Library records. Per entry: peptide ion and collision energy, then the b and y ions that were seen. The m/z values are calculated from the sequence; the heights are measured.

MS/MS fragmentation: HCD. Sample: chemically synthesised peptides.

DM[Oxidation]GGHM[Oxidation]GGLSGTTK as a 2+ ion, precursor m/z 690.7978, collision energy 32
147.113 56 y1
248.160 67 y2
263.070 25 b2
406.230 26 y4
493.262 35 y5
502.745 29 y10²⁺
514.171 34 b5
559.767 50 y12²⁺
633.284 31 y13²⁺
720.389 100 y8
867.424 41 y9
1118.526 20 y12

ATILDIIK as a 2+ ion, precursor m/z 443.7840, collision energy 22
147.113 7 y1
173.092 52 b2
260.197 4 y2
286.176 4 b3
301.200 1 y5²⁺
357.742 29 y6²⁺
373.281 4 y3
399.260 2 b4
408.265 15 y7²⁺
488.308 18 y4
514.287 1 b5
601.392 70 y5
627.371 2 b6
714.476 100 y6
740.455 1 b7
815.524 8 y7

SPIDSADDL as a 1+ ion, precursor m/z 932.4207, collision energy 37
185.092 100 b2
247.129 9 y2
298.176 24 b3
413.203 57 b4
500.235 11 b5

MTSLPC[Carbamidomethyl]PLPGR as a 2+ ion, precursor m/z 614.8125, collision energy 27
233.095 11 b2
320.127 8 b3
329.193 7 y3
398.710 30 y7²⁺
433.212 4 b4
455.252 3 y8²⁺
539.330 16 y5
699.361 4 y6
796.413 100 y7
909.497 4 y8
996.530 16 y9
1097.577 4 y10

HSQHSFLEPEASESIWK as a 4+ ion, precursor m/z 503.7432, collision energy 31
147.113 13 y1
245.611 2 b4²⁺
289.128 10 b5²⁺
333.192 29 y2
362.662 23 b6²⁺
419.204 37 b7²⁺
446.276 3 y3
483.725 100 b8²⁺
490.216 4 b4
523.761 3 y9²⁺
532.251 21 b9²⁺
533.308 27 y4
596.773 19 b10²⁺
632.291 9 b11²⁺
662.351 22 y5
749.383 30 y6
820.420 25 y7
837.400 10 b7
949.463 4 y8
966.443 25 b8

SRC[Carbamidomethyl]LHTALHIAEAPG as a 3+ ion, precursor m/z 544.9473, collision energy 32
173.092 100 y2
244.129 9 y3
327.661 3 b5²⁺
378.185 3 b6²⁺
404.171 1 b3
413.703 7 b7²⁺
470.245 15 b8²⁺
517.255 4 b4
538.775 97 b9²⁺
595.317 32 b10²⁺
630.835 26 b11²⁺
654.314 4 b5
695.351 43 y13²⁺
695.356 43 b12²⁺
730.875 16 b13²⁺
755.362 2 b6
807.436 1 y8
826.399 5 b7
939.483 30 b8
1076.542 5 b9

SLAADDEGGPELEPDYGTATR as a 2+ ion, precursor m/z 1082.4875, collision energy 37
175.119 23 y1
201.123 45 b2
272.160 34 b3
276.167 7 y2
343.198 3 b4
347.204 7 y3
448.251 5 y4
458.225 3 b5
505.273 18 y5
668.336 100 y6
783.363 5 y7
880.416 91 y8
1009.458 20 y9
1122.543 14 y10
1251.585 2 y11
1348.638 20 y12
1405.659 9 y13
1462.681 21 y14